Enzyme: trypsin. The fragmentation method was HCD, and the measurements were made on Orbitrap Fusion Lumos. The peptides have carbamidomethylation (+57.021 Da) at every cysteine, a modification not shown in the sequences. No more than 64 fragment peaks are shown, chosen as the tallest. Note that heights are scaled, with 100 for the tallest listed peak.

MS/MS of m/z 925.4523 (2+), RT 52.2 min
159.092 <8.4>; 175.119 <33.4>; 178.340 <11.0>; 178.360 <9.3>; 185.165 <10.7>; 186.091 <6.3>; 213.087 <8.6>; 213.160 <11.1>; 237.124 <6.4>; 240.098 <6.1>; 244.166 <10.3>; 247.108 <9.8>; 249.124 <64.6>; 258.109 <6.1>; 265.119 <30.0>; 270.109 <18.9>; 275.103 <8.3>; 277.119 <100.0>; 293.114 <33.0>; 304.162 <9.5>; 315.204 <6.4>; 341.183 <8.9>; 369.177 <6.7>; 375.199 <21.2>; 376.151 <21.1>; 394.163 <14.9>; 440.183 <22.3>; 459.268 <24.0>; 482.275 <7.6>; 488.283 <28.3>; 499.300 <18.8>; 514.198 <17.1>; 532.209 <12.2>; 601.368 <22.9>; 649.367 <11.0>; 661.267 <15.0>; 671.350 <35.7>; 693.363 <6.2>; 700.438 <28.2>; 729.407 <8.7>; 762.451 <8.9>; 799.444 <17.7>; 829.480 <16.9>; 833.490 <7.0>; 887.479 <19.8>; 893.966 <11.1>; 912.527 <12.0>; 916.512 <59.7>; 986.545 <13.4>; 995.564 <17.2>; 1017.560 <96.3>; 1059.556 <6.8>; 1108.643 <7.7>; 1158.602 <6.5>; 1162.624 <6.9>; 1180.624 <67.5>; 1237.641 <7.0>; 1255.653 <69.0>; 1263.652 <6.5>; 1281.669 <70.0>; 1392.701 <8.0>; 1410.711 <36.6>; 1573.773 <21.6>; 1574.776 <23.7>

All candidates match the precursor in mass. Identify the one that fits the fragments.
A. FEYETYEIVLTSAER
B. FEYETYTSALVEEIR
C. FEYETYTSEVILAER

C

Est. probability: 0.90
Marked peaks: 175.119 -> y(1), 304.162 -> y(2), 375.199 -> y(3), 488.283 -> y(4), 601.368 -> y(5), 700.438 -> y(6), 829.480 -> y(7), 916.512 -> y(8), 1017.560 -> y(9), 1180.624 -> y(10), 1281.669 -> y(11), 1410.711 -> y(12), 1573.773 -> y(13), 277.119 -> b(2), 440.183 -> b(3), 1263.652 -> y(11)-H2O, 1392.701 -> y(12)-H2O, 249.124 -> a(2), 185.165 -> internal VI-CO, 213.160 -> internal VI, 237.124 -> internal TY-CO, 247.108 -> internal TY-H2O, 265.119 -> internal TY, 275.103 -> internal EY-H2O, 293.114 -> internal EY, 376.151 -> internal YET-H2O, 394.163 -> internal YET, 1574.776 -> y(13) 13C